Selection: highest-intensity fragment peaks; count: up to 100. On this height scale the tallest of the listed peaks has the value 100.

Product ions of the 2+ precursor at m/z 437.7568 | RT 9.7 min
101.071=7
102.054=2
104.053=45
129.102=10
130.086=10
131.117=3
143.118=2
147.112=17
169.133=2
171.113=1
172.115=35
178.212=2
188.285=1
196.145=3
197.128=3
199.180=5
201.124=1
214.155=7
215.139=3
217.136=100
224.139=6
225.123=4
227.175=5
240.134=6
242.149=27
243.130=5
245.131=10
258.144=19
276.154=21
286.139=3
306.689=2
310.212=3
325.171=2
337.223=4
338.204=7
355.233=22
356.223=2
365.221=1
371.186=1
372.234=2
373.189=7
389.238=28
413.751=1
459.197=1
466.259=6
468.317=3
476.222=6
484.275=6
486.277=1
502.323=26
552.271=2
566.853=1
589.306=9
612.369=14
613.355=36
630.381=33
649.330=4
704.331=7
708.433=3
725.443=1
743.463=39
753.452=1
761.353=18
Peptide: MLQLLEK
P(correct): 99%
Other possibilities: none in contention
PTMs: none
Molecular formula: C39H71N9O11S
Matched intensity: 76%
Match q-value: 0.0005
Neutral mass: 873.499 Da
Peak assignments:
a2: 217.136
imm M: 104.053
y6: 743.463
y5-NH3: 613.355
y5: 630.381
y3: 389.238
int. LQ: 242.149
y4: 502.323
int. LQL: 355.233
y2: 276.154
y2-H2O: 258.144
y1: 147.112
y5-H2O: 612.369
y1-H2O: 129.102
y1-NH3: 130.086
b2: 245.131
imm Q: 101.071
int. LQ-CO: 214.155
b3: 373.189
int. QLLE: 484.275
int. LL: 227.175
int. LL-CO: 199.180
int. LQLL: 468.317
y5-H2O^2: 306.689
y6^2: 372.234
imm E: 102.054
b4: 486.277

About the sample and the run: Proteins were digested with trypsin. The spectra were recorded on Orbitrap Fusion Lumos.